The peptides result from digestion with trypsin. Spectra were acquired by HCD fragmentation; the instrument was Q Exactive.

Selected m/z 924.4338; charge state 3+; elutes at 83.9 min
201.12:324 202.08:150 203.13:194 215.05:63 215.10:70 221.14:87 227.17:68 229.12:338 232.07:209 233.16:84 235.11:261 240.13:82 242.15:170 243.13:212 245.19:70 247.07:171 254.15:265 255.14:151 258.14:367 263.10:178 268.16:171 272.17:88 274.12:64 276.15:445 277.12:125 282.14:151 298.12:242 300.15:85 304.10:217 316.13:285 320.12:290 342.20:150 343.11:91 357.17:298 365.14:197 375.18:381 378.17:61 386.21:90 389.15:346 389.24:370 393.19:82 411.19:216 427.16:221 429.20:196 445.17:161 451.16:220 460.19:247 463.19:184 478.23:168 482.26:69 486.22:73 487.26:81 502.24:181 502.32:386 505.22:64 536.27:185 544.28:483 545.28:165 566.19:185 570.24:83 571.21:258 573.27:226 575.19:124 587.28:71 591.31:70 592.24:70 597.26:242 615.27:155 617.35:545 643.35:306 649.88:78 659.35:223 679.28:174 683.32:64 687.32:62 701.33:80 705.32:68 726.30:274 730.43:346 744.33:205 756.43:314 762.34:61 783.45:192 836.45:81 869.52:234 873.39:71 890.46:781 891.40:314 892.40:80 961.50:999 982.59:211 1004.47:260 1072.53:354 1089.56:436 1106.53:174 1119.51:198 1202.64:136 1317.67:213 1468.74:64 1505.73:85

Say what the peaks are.
276.15: y2 +EK; 389.24: y3 +I; 502.32: y4 +L; 617.35: y5 +D; 730.43: y6 +I; 890.46: y7 +C[+57.0215]; 961.50: y8 +A; 1089.56: y9 +Q; 545.28: y9²⁺; 1202.64: y10 +L; 1317.67: y11 +D; 1505.73: y13 +GM; 300.15: b3 +EGI; 429.20: b4 +E; 615.27: b5 +W; 744.33: b6 +E; 1004.47: b8 +FI; 1119.51: b9 +D; 258.14: y2-H2O; 1072.53: y9-NH3; 536.27: y9-H2O²⁺; 282.14: b3-H2O; 411.19: b4-H2O; 597.26: b5-H2O; 726.30: b6-H2O; 587.28: a5; 201.12: internal ID-CO; 227.17: internal LI; 229.12: internal ID; 232.07: internal AC[+57.0215]; 235.11: internal DF-CO; 242.15: internal LQ; 243.13: internal IE; 247.07: internal MD; 263.10: internal DF; 274.12: internal C[+57.0215]I; 277.12: internal EF; 298.12: internal EW-H2O; 304.10: internal GMD; 316.13: internal EW; 320.12: internal DFG; 342.20: internal IDL; 389.15: internal C[+57.0215]ID; 427.16: internal EWE-H2O; 445.17: internal EWE; 451.16: internal DFGM; 460.19: internal AC[+57.0215]ID; 463.19: internal WEF; 592.24: internal EWEF

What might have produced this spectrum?
EGIEWEFIDFGMDLQAC[+57.0215]IDLIEK (near certain, 99%)